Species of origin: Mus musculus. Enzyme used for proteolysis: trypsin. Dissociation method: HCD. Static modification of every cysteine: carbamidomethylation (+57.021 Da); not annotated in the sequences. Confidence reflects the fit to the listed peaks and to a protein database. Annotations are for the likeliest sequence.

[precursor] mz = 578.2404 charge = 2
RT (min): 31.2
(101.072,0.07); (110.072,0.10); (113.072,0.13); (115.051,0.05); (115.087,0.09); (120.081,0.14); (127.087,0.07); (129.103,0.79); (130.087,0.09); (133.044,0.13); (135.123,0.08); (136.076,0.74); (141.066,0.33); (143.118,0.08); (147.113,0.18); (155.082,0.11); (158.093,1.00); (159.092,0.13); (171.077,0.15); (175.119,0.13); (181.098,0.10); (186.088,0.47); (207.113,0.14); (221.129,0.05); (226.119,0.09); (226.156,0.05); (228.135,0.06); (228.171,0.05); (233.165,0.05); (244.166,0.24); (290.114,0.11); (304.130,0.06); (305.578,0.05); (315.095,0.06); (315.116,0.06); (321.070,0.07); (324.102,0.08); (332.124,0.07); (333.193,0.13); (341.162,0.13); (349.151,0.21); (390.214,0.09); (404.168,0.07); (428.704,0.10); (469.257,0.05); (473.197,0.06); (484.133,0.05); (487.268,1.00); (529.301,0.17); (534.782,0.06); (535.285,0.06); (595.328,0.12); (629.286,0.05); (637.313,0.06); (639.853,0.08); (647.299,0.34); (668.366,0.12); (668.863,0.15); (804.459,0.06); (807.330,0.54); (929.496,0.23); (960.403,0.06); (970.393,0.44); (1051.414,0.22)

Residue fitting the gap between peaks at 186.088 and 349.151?
The gap comes to 163.063. The residue that fits is tyrosine (Y), residue mass 163.063.

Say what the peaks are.
127.087 -> internal PG-28; 129.103 -> y1-18; 130.087 -> y1-17; 133.044 -> imm C(cam); 136.076 -> imm Y; 147.113 -> y1; 155.082 -> internal PG; 158.093 -> a2; 159.092 -> imm W; 186.088 -> b2; 321.070 -> internal CC; 324.102 -> internal YC; 332.124 -> b3-17; 333.193 -> y2; 341.162 -> internal PGW; 349.151 -> b3; 390.214 -> y3; 404.168 -> y6^2; 469.257 -> y4-18; 484.133 -> internal YCC; 487.268 -> y4; 647.299 -> y5; 807.330 -> y6; 970.393 -> y7

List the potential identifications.
NAYCCPGWK
Probability correct: 99%